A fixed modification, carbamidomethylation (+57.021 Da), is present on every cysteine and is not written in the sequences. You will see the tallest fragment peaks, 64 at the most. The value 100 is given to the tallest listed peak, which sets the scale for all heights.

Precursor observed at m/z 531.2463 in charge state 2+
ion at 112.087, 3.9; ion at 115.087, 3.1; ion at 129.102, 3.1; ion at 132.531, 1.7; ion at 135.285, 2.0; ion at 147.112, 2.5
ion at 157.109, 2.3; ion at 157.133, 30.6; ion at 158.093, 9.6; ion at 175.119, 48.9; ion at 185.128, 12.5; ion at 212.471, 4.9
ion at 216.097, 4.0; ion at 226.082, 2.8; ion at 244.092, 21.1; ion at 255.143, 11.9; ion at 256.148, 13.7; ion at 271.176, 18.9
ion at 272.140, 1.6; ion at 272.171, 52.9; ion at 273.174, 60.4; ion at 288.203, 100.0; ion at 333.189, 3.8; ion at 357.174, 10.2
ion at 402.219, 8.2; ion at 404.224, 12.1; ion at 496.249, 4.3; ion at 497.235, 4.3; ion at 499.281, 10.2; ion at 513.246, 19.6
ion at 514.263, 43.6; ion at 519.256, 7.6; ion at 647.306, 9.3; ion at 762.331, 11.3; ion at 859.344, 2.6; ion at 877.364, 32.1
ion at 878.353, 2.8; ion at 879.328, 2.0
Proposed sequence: ALDDQDAGTR 0.99
Theoretical neutral mass: 1060.4785 Da
Bonds covered: 7 of 9
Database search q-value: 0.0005
Observed mass: 1060.478 Da
Matched peaks: 112.087 [imm(R-NH3)], 157.109 [y1-H2O], 157.133 [a2], 158.093 [y1-NH3], 175.119 [y1], 185.128 [b2], 244.092 [internal DAG], 333.189 [y3], 404.224 [y4], 519.256 [y5], 647.306 [y6], 762.331 [y7], 859.344 [y8-H2O], 877.364 [y8]

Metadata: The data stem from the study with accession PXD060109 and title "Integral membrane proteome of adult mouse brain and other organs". This one is from Mus musculus. Sample details: genotype: wild type; material: heart; extract: integral membrane fraction (carbonate-extracted); time: adult. Digest: trypsin.